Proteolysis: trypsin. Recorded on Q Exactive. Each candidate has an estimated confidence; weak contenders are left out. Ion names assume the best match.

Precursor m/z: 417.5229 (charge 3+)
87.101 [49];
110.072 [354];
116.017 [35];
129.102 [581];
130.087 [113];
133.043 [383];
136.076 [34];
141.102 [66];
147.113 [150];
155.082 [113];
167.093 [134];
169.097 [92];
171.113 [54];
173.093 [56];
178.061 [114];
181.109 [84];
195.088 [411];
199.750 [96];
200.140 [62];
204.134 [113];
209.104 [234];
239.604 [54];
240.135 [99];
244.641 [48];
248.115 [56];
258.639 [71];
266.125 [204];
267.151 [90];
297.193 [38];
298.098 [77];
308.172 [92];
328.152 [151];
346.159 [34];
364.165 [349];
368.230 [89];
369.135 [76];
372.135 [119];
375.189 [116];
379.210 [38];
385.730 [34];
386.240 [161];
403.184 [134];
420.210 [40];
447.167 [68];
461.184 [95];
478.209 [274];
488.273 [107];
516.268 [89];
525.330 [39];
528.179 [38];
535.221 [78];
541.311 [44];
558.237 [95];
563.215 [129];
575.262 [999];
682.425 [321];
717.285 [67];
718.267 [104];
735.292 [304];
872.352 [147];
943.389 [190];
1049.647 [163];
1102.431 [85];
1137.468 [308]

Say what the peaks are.
110.072 -> imm H | 129.102 -> y1-18 | 130.087 -> y1-17 | 133.043 -> imm C(cam) | 147.113 -> y1 | 167.093 -> GH-28 internal | 171.113 -> b2 | 181.109 -> HA-28 internal | 195.088 -> GH internal | 204.134 -> y2 | 209.104 -> HA internal | 258.639 -> b5^2 | 266.125 -> GHA internal | 298.098 -> HC(cam) internal | 308.172 -> b3 | 364.165 -> y3 | 369.135 -> AHC(cam) internal | 372.135 -> C(cam)PN internal | 379.210 -> b4 | 403.184 -> GHAH internal | 461.184 -> y4-17 | 478.209 -> y4 | 488.273 -> a5 | 516.268 -> b5 | 558.237 -> y5-17 | 575.262 -> y5 | 718.267 -> y6-17 | 735.292 -> y6 | 872.352 -> y7 | 943.389 -> y8 | 1137.468 -> y10

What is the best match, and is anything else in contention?
1) IGHAHC(cam)PNC(cam)GK | 0.99

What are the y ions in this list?
y1, y2, y3, y4, y5, y6, y7, y8 and y10.

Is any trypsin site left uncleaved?
Zero missed sites.

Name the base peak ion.
Assignment for m/z 575.262: y5, i.e. the last 5 residues (PNCGK), charge 1+.

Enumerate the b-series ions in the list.
b2, b3, b4 and b5.